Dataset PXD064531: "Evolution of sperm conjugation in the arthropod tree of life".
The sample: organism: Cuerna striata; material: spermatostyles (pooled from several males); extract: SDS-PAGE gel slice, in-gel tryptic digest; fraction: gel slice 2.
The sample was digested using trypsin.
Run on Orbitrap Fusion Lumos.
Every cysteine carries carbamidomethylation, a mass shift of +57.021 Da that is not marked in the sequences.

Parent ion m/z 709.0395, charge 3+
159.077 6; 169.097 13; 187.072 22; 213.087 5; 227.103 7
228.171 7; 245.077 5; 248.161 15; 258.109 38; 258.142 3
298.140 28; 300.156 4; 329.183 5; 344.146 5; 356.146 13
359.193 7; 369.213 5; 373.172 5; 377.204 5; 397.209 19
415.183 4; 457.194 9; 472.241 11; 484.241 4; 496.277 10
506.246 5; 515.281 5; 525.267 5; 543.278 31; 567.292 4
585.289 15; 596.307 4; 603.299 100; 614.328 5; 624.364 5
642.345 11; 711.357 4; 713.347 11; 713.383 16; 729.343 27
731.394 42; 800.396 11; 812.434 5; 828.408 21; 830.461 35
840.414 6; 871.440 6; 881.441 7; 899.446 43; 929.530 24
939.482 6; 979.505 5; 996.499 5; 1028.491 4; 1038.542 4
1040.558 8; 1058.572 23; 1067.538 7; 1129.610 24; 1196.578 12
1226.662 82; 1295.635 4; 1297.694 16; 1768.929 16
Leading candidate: DAAVKEDVAPAEVVKPEETK
Posterior probability: 0.99
PTMs: none; Chemical formula: C92H153N23O34; Monoisotopic mass: 2124.0950 Da; Precursor error: +0.8 ppm; Share of listed intensity explained: 85%; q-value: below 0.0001; Neutral mass: 2124.097 Da; Order not shown by the fragments: D1-A2, K5-D7, T19-K20
Interpreted peaks:
- y5, 603.299
- y11, 1226.662
- b9, 899.446
- y6, 731.394
- b3, 258.109
- y7, 830.461
- int. PAE, 298.140
- b7, 729.343
- y10, 1129.610
- y8, 929.530
- y9, 1058.572
- b2, 187.072
- b8, 828.408
- int. PAEV, 397.209
- y16, 1768.929
- y12, 1297.694
- y6-H2O, 713.383
- y2, 248.161
- y5-H2O, 585.289
- int. AP, 169.097
- int. PEE, 356.146
- b12, 1196.578
- int. VKED, 472.241
- int. PAEVV, 496.277
- int. PEET, 457.194
- y9-H2O, 1040.558
- y3-H2O, 359.193
- b9-H2O, 881.441
- int. PE, 227.103
- b11, 1067.538
- int. VK, 228.171
- a2, 159.077
- b18(2+), 939.482
- int. KED, 373.172
- y3, 377.204
- y4, 506.246
- int. EDV, 344.146
- b11-H2O(2+), 525.267
- b10, 996.499
- int. ED, 245.077
- b6-H2O, 596.307
- int. KPEE, 484.241
- int. EDVA, 415.183
- b13, 1295.635
- int. AEV, 300.156